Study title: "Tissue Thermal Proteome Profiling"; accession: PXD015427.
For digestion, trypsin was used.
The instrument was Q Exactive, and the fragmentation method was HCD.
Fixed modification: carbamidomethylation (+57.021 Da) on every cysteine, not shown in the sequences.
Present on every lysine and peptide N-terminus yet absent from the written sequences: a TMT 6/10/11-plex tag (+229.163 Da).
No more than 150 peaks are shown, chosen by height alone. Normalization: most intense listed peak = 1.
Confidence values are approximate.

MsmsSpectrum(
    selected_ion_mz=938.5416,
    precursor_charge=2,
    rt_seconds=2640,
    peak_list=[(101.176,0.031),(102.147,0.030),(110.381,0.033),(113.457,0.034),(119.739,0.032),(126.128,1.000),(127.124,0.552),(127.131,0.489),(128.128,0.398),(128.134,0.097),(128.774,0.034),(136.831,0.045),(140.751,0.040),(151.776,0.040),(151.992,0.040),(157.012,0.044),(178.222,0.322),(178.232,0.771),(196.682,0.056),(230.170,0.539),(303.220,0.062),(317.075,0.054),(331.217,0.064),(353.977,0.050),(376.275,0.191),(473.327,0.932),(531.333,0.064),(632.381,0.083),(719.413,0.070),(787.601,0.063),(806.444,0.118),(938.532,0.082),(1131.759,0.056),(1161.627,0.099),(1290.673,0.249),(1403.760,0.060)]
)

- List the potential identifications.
  TLSTSSIQNEIPK - 0.99

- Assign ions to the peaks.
  376.275 is y1+, 473.327 is y2+, 331.217 is b1+, 531.333 is b3+, 632.381 is b4+, 719.413 is b5+, 806.444 is b6+, 1161.627 is b9+, 1290.673 is b10+, 1403.760 is b11+, 303.220 is a1+, 230.170 is tag ion, 126.128 is reporter, 127.124 is reporter, 127.131 is reporter, 128.128 is reporter, 128.134 is reporter

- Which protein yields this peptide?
  Family with sequence similarity 76, member A (Fam76a, D3ZEU8), residues 186 to 198.